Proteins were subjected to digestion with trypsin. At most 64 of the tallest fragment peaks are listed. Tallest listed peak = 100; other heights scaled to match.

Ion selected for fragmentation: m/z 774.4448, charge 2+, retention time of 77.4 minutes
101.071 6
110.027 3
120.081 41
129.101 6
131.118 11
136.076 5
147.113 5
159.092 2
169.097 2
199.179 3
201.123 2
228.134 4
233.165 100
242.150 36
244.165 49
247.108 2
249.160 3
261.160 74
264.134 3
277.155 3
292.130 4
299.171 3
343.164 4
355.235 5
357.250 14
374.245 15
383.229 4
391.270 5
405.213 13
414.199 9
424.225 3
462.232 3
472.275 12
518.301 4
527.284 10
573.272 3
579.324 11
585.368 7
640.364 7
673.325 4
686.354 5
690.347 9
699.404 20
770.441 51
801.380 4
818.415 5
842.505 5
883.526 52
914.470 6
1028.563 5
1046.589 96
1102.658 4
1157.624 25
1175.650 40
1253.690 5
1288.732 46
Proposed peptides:
1. FILQYLANIDLPK (confidence 99%)
Calculated mass: 1546.8759 Da; Error: -0.6 ppm; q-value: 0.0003; Measured neutral mass: 1546.875 Da
Annotation: 101.07 imm. Q, 120.08 imm. F, 129.10 y_1-H2O, 136.08 imm. Y, 147.11 y_1, 228.13 int(NI), 233.17 a_2, 242.15 int(LQ), 244.17 y_2, 249.16 int(YL-CO), 261.16 b_2, 264.13 int(QY-CO), 277.16 int(YL), 292.13 int(QY), 299.17 int(LAN), 343.16 int(NID), 355.24 int(ILQ), 357.25 y_3, 374.25 b_3, 405.21 int(LQY), 414.20 int(ANID), 462.23 int(YLAN), 472.28 y_4, 518.30 int(ILQY), 699.40 y_6, 770.44 y_7, 883.53 y_8, 1046.59 y_9, 1157.62 y_10-NH3